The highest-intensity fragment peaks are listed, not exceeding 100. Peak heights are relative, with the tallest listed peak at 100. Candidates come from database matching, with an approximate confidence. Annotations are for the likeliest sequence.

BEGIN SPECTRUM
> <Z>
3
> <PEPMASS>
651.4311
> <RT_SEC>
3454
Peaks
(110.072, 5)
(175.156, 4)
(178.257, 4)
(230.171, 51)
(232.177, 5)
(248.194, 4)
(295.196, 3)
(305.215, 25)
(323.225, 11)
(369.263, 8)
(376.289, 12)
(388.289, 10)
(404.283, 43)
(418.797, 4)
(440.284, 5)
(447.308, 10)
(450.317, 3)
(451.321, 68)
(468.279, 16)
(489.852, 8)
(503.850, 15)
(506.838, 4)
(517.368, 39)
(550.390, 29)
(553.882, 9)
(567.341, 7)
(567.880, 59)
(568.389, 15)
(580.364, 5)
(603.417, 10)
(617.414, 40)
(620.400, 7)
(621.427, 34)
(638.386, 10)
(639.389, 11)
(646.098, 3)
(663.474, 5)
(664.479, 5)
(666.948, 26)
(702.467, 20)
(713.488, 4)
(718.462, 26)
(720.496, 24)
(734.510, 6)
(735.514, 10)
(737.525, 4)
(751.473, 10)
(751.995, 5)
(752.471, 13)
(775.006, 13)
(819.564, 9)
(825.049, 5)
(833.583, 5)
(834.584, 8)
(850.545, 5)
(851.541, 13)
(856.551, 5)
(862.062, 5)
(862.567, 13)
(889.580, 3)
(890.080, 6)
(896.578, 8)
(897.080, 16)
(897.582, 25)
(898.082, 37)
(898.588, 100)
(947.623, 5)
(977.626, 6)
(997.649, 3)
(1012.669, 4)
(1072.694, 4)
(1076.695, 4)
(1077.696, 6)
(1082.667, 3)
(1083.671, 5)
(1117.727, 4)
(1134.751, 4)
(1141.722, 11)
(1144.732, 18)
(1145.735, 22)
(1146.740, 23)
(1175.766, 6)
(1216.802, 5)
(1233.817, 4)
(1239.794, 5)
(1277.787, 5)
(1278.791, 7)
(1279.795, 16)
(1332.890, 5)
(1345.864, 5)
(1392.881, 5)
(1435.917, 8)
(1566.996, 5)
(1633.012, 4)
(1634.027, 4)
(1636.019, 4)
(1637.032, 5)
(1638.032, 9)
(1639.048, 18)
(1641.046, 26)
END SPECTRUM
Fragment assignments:
m/z 451.321: y1+ +K[+304.2071]
m/z 580.364: y2+ +E
m/z 1012.669: y3+ +K[+304.2071]
m/z 506.838: y3++
m/z 1239.794: y6+ +GGI
m/z 620.400: y6++
m/z 1435.917: y8+ +PV
m/z 718.462: y8++
m/z 775.006: y9++ +L
m/z 404.283: b1+ +[+304.2071]-V
m/z 517.368: b2+ +L
m/z 713.488: b4+ +PV
m/z 376.289: a1+
m/z 305.215: intact tag
Match: [+304.2071]-VLPVGGIK[+304.2071]EK[+304.2071] (99%)
Mods: a TMTpro tag on the N-terminus, a TMTpro tag on K8 and a TMTpro tag on K10
Monoisotopic mass: 1951.2652 Da
Error: +3.2 ppm
Backbone bonds with an ion: 6 of 9
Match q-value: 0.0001
Source protein: Lon protease homolog, mitochondrial (Lonp1, Q8CGK3)
Organism: Mus musculus
Residues the ladder does not order: P3-V4, G5-I7

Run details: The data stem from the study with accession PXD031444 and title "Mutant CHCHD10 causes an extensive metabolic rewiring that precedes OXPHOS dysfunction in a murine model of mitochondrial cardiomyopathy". The sample was sourced from Mus musculus. Sample details: material: heart. The protease used was trypsin. Which instrument and fragmentation? Orbitrap Fusion Lumos and HCD.